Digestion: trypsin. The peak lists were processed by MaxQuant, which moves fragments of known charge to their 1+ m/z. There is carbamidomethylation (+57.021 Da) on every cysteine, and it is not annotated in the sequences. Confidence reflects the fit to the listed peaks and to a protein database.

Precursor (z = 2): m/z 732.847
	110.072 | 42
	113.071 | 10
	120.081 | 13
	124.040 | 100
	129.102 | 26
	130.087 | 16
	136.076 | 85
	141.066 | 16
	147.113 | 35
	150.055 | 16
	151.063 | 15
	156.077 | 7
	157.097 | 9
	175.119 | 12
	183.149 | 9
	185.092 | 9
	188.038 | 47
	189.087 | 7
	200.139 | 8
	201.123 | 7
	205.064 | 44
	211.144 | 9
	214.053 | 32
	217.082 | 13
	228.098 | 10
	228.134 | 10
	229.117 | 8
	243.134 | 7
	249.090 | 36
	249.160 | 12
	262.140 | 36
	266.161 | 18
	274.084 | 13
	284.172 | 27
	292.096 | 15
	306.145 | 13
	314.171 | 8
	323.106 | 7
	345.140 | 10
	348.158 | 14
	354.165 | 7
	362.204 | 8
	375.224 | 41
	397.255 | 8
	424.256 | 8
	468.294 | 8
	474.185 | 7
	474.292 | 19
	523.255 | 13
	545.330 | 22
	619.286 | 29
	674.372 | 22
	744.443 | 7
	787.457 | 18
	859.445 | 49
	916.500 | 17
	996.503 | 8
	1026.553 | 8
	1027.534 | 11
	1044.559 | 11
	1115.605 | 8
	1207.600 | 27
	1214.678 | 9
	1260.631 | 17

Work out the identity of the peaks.
129.102 [y1-H2O] | 130.087 [y1-NH3] | 141.066 [b2-CH4SO] | 147.113 [y1] | 205.064 [b2] | 228.098 [b3-CH4SO] | 262.140 [y2] | 274.084 [b3-H2O] | 292.096 [b3] | 314.171 [int(IEA)] | 345.140 [int(SEQ)] | 375.224 [y3] | 474.185 [int(SEQE)] | 474.292 [y4] | 545.330 [y5] | 674.372 [y6] | 787.457 [y7] | 916.500 [y8] | 1026.553 [y9-H2O] | 1027.534 [y9-NH3] | 1044.559 [y9] | 1260.631 [y11]

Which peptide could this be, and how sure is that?
GM[+15.9949]SEQEIEAVLDK
Reliability: very high
Next best: -